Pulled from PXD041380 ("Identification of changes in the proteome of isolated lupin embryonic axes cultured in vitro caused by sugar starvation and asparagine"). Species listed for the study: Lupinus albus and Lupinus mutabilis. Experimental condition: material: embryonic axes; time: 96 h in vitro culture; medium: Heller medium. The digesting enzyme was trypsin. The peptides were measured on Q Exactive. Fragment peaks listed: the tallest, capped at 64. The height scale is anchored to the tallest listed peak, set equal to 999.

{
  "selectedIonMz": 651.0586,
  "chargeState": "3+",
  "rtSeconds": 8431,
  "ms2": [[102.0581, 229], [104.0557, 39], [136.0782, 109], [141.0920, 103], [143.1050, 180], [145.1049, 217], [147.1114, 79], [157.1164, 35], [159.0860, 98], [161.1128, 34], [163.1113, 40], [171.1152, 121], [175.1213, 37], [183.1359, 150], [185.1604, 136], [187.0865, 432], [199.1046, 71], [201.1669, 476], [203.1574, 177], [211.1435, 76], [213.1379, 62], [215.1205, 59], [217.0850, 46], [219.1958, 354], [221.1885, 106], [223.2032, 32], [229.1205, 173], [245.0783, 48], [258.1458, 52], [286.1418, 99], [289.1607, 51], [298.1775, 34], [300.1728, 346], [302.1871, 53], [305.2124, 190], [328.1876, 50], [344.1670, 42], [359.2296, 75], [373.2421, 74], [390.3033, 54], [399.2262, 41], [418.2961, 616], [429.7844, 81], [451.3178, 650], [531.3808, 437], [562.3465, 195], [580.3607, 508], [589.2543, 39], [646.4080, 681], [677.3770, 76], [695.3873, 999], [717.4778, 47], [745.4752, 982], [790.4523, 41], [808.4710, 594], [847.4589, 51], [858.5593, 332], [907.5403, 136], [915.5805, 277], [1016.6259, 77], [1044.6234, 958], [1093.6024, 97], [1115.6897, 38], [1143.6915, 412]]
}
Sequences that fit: {"[iTRAQ8plex]-IIN[Deamidated]VIGEVIDEK[iTRAQ8plex]": "confident, 99%"}
PTMs: an iTRAQ 8-plex tag on the N-terminus, deamidation on N3 and an iTRAQ 8-plex tag on K12
Theoretical neutral mass: 1950.1499 Da
Precursor error: +2.1 ppm
Bonds covered: 11 of 11
Precursor neutral mass: 1950.154 Da
Stretches of unproven order: none
Assignments: 451.32 [y1+]; 580.36 [y2+]; 695.39 [y3+]; 808.47 [y4+]; 907.54 [y5+]; 1093.60 [y7+]; 418.30 [b1+]; 531.38 [b2+]; 646.41 [b3+]; 745.48 [b4+]; 858.56 [b5+]; 915.58 [b6+]; 1044.62 [b7+]; 1143.69 [b8+]; 562.35 [y2-H2O+]; 677.38 [y3-H2O+]; 390.30 [a1+]; 717.48 [a4+]; 1016.63 [a7+]; 1115.69 [a8+]; 245.08 [DE internal]; 286.14 [GEV internal]; 328.19 [IN[Deamidated]V internal]; 399.23 [VIGE internal]; 305.21 [intact tag]